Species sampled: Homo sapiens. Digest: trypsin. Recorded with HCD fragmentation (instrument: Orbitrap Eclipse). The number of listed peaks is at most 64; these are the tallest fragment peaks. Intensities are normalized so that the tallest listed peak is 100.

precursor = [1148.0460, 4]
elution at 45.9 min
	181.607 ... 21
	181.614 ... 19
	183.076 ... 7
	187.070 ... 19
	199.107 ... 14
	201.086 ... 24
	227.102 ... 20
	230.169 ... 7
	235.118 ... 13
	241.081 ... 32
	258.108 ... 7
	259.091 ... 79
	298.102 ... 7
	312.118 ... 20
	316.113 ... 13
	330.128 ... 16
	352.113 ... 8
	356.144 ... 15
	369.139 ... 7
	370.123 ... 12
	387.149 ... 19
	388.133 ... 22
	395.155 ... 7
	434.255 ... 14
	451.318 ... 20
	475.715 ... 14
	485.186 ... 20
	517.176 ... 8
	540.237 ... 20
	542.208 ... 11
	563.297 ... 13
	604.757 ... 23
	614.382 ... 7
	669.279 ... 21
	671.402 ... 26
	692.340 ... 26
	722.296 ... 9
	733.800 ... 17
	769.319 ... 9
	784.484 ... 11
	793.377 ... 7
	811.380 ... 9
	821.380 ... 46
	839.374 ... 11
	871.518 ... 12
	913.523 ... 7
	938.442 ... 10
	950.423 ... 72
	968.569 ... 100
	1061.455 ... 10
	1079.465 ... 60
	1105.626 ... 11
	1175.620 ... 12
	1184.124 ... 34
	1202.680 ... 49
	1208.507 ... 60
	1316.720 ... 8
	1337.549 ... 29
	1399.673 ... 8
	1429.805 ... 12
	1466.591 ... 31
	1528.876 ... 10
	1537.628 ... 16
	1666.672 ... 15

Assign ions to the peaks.
183.076 [int(EA-H2O)]; 187.070 [int(GE)]; 199.107 [int(PT)]; 201.086 [int(EA)]; 227.102 [int(PE)]; 235.118 [int(PH)]; 241.081 [int(EE-H2O)]; 258.108 [int(EAG)]; 259.091 [int(EE)]; 298.102 [int(GEE-H2O)]; 312.118 [int(EEA-H2O)]; 316.113 [int(GEE)]; 330.128 [int(EEA)]; 356.144 [int(PEE)]; 370.123 [int(EEE-H2O)]; 387.149 [int(EAGE)]; 388.133 [int(EEE)]; 434.255 [b1]; 451.318 [y1]; 485.186 [int(PEEE)]; 517.176 [int(EEEE)]; 542.208 [int(PEEEG)]; 563.297 [b2]; 614.382 [y2]; 671.402 [y3]; 692.340 [b3]; 784.484 [y4]; 821.380 [b4]; 871.518 [y5]; 913.523 [y14^2]; 950.423 [b5]; 968.569 [y6]; 1061.455 [b6-H2O]; 1079.465 [b6]; 1105.626 [y7]; 1175.620 [y19-NH3^2]; 1184.124 [y19^2]; 1202.680 [y8]; 1208.507 [b7]; 1316.720 [y9]; 1337.549 [b8]; 1429.805 [y10]; 1466.591 [b9]; 1528.876 [y11]; 1537.628 [b10]; 1666.672 [b11]

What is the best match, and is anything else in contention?
1. (+304.21)-EEEEEEEEEAEAGEEAVPEEEGPTVVLNPHPSLGYK(+304.21)	high

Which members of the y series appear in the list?
y1, y2, y3, y4, y5, y6, y7, y8, y9, y10, y11, y14 and y19.